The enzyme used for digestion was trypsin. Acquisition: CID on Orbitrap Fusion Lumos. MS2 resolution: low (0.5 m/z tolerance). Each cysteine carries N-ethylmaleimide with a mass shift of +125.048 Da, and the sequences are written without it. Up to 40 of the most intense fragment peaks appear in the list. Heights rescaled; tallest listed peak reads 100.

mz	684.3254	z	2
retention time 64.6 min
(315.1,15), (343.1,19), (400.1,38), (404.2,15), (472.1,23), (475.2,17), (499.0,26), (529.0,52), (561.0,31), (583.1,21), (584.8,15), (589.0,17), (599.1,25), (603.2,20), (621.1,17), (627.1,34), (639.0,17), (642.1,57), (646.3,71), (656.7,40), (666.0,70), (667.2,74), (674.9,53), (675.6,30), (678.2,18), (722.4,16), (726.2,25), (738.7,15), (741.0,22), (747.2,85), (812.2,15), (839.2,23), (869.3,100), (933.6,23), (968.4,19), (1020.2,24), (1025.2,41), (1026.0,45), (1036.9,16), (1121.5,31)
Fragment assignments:
472.1	y3 +CPK
529.0	y4 +G
642.1	y5 +I
741.0	y6 +V
869.3	y7 +Q
968.4	y8 +V
1025.2	y9 +G
343.1	b2 +NC
400.1	b3 +G
499.0	b4 +V
627.1	b5 +Q
726.2	b6 +V
839.2	b7 +I
315.1	a2
674.9	p-H2O++
Match: NCGVQVIGCPK (0.99)
Theoretical neutral mass: 1366.6373 Da | Bonds covered: 7 of 10 | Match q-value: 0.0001 | Residues the ladder does not order: N1-C2, C9-K11